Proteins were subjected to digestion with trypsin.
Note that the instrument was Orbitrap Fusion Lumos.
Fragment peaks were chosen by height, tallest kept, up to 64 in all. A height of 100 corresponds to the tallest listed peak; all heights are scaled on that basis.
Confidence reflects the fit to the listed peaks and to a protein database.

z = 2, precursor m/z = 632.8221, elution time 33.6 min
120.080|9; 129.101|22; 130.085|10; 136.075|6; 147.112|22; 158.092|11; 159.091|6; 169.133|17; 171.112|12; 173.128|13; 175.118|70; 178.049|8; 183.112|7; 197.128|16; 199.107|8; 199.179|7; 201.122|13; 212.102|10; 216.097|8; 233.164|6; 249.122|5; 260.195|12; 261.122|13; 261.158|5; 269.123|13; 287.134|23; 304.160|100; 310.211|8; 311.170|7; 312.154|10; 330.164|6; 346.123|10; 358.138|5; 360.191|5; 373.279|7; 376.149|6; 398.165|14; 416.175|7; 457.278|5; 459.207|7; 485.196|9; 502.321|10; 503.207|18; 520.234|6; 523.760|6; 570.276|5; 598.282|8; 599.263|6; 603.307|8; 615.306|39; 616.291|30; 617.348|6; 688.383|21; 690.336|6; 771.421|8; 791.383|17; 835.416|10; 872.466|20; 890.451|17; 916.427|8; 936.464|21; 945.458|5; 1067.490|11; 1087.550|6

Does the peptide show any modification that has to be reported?
Yes, modified as follows: oxidation on M5.

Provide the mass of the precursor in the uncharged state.
M = (m/z − 1.00728) × 2 = 1263.630 Da.

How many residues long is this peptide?
11 residues.

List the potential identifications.
1) LSQTM(ox)ADELLK (very high, 99%)

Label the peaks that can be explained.
* 147.11 = y1
* 260.20 = y2
* 373.28 = y3
* 502.32 = y4
* 617.35 = y5
* 688.38 = y6
* 835.42 = y7
* 936.46 = y8
* 201.12 = b2
* 129.10 = y1-18
* 130.09 = y1-17
* 771.42 = y7-64
* 872.47 = y8-64
* 523.76 = y9-18^2
* 1087.55 = y10-64
* 183.11 = b2-18
* 311.17 = b3-18
* 312.15 = b3-17
* 173.13 = a2

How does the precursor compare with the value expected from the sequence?
From the calculated m/z, 632.8263, an error of -6.6 ppm follows.

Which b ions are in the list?
b2.

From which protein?
2-amino-3-ketobutyrate coenzyme A ligase (kbl, A5FM40), residues 337 to 347.